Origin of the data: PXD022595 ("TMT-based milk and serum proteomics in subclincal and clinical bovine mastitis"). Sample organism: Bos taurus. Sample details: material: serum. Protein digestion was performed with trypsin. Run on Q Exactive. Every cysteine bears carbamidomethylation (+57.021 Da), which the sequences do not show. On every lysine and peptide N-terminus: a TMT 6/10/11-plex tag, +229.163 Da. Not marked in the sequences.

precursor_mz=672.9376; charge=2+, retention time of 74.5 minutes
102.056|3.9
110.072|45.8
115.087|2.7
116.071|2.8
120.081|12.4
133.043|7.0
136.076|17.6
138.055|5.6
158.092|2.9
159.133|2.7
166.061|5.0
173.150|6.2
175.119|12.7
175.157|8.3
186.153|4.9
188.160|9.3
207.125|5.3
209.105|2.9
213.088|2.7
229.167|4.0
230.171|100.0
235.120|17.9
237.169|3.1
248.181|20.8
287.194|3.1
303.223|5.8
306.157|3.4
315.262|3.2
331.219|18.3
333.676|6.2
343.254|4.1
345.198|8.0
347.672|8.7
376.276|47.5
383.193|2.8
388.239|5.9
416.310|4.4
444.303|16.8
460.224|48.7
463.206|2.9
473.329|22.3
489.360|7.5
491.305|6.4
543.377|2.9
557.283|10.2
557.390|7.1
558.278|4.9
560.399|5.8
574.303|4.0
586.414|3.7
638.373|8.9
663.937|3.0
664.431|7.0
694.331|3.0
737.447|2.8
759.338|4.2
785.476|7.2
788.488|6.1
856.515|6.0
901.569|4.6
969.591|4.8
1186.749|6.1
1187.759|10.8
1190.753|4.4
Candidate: TLLNNAIK [very strong, 99%]
Elemental formula: C55[13C]8H111N13[15N]2O16
Bonds covered: 6 of 7
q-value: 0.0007
From protein: Alpha-2-macroglobulin (A2M, Q7SIH1)
Species: Bos taurus
Cleavage: one end was not made by the enzyme
Order not shown by the fragments: none
Ions assigned: 230.17 tag ion | 303.22 a1 | 331.22 b1 | 376.28 y1 | 416.31 a2 | 444.30 b2 | 489.36 y2 | 543.38 y3-NH3 | 557.39 b3 | 560.40 y3 | 663.94 prec-H2O^2+ | 785.48 b5 | 788.49 y5 | 856.52 b6 | 901.57 y6 | 969.59 b7